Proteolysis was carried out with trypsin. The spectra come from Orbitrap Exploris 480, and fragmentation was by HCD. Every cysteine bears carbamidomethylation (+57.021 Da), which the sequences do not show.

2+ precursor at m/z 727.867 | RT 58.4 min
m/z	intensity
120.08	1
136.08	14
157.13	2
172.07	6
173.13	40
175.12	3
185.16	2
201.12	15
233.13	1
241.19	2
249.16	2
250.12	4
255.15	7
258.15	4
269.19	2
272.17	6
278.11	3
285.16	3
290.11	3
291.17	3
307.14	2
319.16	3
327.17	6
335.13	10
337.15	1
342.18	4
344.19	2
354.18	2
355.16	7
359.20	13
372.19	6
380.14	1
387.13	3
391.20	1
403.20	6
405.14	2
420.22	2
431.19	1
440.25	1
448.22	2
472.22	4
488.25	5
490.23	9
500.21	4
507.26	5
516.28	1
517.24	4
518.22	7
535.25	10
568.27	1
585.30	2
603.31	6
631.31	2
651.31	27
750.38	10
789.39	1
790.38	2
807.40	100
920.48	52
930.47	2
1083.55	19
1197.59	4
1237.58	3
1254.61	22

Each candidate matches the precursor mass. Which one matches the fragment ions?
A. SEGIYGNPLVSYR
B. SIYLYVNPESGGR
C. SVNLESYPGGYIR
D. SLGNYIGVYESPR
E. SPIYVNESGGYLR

Candidate D: SLGNYIGVYESPR.

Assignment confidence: 0.99
Fragment ions:
807.40  y7
920.48  y8
173.13  a2
651.31  y5
1254.61  y11
1083.55  y9
201.12  b2
136.08  imm. Y
359.20  y3
535.25  b5
335.13  internal GNY
750.38  y6
518.22  b5-17
355.16  b4-17
255.15  y2-17
372.19  b4
172.07  internal GN
272.17  y2
488.25  y4
507.26  a5
258.15  b3
1197.59  y10
517.24  b5-18
250.12  internal NY-28
342.18  y3-17
1237.58  y11-17
175.12  y1
285.16  internal LGN
278.11  internal NY
448.22  internal LGNY
631.31  b6-17
354.18  b4-18
344.19  a4
380.14  internal YES
789.39  y7-18
391.20  internal NYI